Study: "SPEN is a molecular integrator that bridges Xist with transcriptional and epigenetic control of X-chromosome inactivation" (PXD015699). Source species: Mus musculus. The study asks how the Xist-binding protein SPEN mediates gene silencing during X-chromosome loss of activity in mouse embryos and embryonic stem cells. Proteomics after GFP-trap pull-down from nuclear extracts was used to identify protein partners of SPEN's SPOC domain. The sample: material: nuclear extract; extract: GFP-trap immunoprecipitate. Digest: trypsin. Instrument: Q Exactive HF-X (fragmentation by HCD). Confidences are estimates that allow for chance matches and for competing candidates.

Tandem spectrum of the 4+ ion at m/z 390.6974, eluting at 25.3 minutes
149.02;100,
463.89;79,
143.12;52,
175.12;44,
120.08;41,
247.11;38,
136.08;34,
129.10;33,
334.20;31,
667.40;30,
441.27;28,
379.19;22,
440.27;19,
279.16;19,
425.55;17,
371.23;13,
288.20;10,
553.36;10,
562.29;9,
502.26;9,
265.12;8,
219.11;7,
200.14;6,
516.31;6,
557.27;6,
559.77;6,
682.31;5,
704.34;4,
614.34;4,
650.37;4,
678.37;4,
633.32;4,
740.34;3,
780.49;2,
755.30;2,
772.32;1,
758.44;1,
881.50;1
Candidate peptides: {"GLDRDFVSRDHSR": "secure, 99%"}
Modifications: none
Chemical formula: C64H102N24O22
Mass error: +0.3 ppm
Matched intensity: 40%
Cleavages seen: 7 of 12
Protein: Tight junction protein 2 (Tjp2, Q9Z0U1)
Taxon: Mus musculus
Precursor neutral mass: 1558.760 Da
Order not fixed by the main ion series: G1-L2, S8-S12
Labelled peaks:
- y1 +R, 175.12
- y6(2+), 379.19
- y8(2+) +FV, 502.26
- y9(2+) +D, 559.77
- y10(3+) +R, 425.55
- y11(3+) +D, 463.89
- b5, 557.27
- b6 +F, 704.34
- y6-NH3, 740.34
- a2, 143.12
- imm. F, 120.08